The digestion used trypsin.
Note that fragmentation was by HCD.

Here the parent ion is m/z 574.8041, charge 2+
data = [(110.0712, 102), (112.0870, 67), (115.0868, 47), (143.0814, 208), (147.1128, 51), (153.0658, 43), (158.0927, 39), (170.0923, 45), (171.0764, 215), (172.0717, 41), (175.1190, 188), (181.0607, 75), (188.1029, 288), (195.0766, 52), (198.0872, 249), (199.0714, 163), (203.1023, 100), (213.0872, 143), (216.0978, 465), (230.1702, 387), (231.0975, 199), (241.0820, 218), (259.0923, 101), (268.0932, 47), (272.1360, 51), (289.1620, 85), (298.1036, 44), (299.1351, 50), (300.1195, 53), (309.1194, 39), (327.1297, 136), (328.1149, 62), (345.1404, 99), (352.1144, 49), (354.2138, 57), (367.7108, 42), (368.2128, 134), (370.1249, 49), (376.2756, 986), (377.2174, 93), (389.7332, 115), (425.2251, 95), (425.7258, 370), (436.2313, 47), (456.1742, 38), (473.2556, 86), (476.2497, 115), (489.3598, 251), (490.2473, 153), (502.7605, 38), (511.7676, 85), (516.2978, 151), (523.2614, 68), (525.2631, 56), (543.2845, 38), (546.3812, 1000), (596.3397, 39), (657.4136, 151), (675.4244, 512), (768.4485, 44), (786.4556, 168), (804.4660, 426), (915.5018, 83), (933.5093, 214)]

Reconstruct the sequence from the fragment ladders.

Converting the precursor at m/z 574.8041 (2+) to neutral mass gives 1147.594 Da.

Reading the y ions from the C-terminus, with water plus a proton (19.018) as the start:
y1 376.2756: +357.2578 = K(+229.16)
y2 489.3598: +113.0842 = L/I
y3 546.3812: +57.0214 = G
y4 675.4244: +129.0432 = E
y5 804.4660: +129.0416 = E
y6 933.5093: +129.0433 = E
Last y -> MH+ (whole peptide): 215.09 = perhaps N + T, or Q + S (order unknown)

b ladder from the N-terminus, baseline proton = 1.007:
b2 216.0978: +215.0905 = perhaps N + T, or Q + S (order unknown)
b3 345.1404: +129.0426 = E

Sequence with mass gaps: <215.0905>EEEGLK(tmt). L = Leu or Ile.

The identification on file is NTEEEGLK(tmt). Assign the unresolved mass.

The gap of 215.0905 is NT, calculated 215.091.
The whole peptide comes to 1147.592 Da, against 1147.594 measured.

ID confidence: 99%
Fragment annotation:
- 188.1029: a2
- 198.0872: b2-H2O
- 199.0714: b2-NH3
- 203.1023: int TE-CO
- 213.0872: int TE-H2O
- 216.0978: b2
- 230.1702: whole tag
- 231.0975: int TE
- 241.0820: int EE-H2O
- 259.0923: int EE
- 327.1297: b3-H2O
- 328.1149: b3-NH3
- 345.1404: b3
- 376.2756: y1
- 456.1742: b4-H2O
- 489.3598: y2
- 546.3812: y3
- 657.4136: y4-H2O
- 675.4244: y4
- 786.4556: y5-H2O
- 804.4660: y5
- 915.5018: y6-H2O
- 933.5093: y6